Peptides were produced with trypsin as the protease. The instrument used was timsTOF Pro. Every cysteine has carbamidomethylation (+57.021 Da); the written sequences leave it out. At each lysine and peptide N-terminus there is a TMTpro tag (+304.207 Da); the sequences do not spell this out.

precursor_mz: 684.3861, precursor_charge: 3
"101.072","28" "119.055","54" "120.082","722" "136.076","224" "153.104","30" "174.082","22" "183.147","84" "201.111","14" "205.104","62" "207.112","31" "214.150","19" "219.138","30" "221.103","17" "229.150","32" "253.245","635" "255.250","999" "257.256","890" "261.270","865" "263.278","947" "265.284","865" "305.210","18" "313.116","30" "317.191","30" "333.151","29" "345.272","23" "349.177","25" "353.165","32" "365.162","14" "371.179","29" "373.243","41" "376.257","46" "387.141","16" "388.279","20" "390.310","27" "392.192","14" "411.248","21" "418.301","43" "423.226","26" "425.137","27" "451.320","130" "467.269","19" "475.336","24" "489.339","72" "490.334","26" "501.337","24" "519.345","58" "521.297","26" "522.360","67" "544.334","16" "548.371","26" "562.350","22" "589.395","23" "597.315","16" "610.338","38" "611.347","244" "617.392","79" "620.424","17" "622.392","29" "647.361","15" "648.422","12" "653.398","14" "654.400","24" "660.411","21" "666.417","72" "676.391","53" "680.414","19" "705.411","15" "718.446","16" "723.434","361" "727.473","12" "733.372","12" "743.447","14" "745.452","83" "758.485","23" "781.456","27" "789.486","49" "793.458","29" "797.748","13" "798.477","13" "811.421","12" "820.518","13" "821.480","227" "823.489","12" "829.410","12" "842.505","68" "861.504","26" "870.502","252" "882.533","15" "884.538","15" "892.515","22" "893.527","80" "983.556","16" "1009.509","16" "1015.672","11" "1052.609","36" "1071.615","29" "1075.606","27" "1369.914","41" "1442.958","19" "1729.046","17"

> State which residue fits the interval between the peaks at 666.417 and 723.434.
The step is 57.017; glycine (G) has residue mass 57.021 and matches it.

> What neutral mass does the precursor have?
Using (m/z − 1.00728) × 3, the mass is 2050.136 Da.

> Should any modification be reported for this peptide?
No modification to report.

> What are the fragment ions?
y1 +K: 451.320
y2 +C: 611.347
y4 +PI: 821.480
y4++: 411.248
b1 +I: 418.301
b2 +T: 519.345
b3 +F: 666.417
b4 +G: 723.434
b5 +F: 870.502
b2-H2O: 501.337
b7-H2O: 1052.609
a1: 390.310
a5: 842.505
Imm-F: 120.082

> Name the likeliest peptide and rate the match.
ITFGFISCPICK
Est. probability: 0.99
Close rivals: none
Likely co-fragmented peptide: ALQQFLYVQMAK (3+, m/z 683.40): y2 522.360, b3 617.392, y3 653.398, b4 745.452, y4 781.456, b5 892.515